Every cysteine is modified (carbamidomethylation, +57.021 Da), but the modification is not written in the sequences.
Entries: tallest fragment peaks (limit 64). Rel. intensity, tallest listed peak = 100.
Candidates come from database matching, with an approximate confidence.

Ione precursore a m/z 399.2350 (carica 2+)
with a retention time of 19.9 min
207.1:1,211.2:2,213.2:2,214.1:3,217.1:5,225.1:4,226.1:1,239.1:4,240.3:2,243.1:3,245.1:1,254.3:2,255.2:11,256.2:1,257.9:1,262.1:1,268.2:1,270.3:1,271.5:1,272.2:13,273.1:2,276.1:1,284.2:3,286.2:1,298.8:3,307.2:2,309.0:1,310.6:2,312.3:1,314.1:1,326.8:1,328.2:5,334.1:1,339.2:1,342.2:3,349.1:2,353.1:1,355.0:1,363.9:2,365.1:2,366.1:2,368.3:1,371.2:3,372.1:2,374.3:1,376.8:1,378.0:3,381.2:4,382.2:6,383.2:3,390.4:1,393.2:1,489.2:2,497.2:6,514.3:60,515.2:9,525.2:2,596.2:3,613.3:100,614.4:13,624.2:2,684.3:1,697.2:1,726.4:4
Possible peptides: {"ALVNQPR": 0.95}
Modifications: none; Molecular formula: C34H60N12O10; Mass error: -0.1 ppm; Bonds covered: 4 of 6; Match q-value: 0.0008; From protein: Uncharacterized ABC transporter ATP-binding protein YvrO (yvrO, O34979); Observed mass: 796.455 Da
Peak identities: 272.2 (y2), 514.3 (y4), 613.3 (y5), 726.4 (y6), 284.2 (b3), 255.2 (y2-NH3), 382.2 (y3-H2O), 497.2 (y4-NH3), 596.2 (y5-NH3), 381.2 (b4-NH3), 515.2 (y4 13C), 614.4 (y5 13C)

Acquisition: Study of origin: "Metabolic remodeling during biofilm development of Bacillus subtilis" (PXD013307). This one is from Bacillus subtilis subsp. subtilis NCIB 3610 = ATCC 6051 = DSM 10. Recorded for this sample: strain: NCIB 3610; material: pellicle biofilm cells; time: 32 h. The digesting enzyme was trypsin. Fragmentation was carried out by HCD. Fragment m/z values are accurate only to about 0.5.